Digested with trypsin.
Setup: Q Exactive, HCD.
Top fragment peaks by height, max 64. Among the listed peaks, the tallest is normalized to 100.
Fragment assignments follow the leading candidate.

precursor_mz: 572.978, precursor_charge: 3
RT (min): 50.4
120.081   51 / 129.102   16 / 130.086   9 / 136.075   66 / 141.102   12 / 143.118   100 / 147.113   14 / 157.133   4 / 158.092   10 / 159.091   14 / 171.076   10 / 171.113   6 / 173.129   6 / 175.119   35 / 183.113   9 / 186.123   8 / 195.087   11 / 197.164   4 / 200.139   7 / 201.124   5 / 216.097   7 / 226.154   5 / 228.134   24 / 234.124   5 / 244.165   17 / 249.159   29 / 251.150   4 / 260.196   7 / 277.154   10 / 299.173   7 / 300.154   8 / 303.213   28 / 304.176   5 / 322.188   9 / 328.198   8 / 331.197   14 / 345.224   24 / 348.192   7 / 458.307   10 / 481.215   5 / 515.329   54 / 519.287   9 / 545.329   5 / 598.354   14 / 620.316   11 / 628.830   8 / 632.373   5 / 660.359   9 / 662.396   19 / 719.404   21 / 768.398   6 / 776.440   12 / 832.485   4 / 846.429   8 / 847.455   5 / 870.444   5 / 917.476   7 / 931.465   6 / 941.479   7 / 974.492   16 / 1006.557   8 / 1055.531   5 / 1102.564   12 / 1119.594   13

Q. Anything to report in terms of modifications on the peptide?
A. Nope.

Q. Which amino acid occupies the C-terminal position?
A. Arginine (R).

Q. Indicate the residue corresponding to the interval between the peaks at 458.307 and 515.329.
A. A gap of 57.022 fits glycine (G), residue mass 57.021.

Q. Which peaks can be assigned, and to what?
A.
175.119 y1
345.224 y3
458.307 y4
515.329 y5
662.396 y6
776.440 y7
1119.594 y11
628.830 y12++
277.154 b2
348.192 b3
870.444 b8
941.479 b9
1055.531 b10
158.092 y1-NH3
328.198 y3-NH3
1102.564 y11-NH3
620.316 y12-NH3++
249.159 a2
143.118 int(GI-CO)
171.113 int(GI)
195.087 int(HG)
216.097 int(TN)
228.134 int(GIG)
251.150 int(IH)
322.188 int(AIH)
120.081 imm. F
136.075 imm. Y

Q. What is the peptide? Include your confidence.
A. LYAIHGTNANFGIGLR, 99%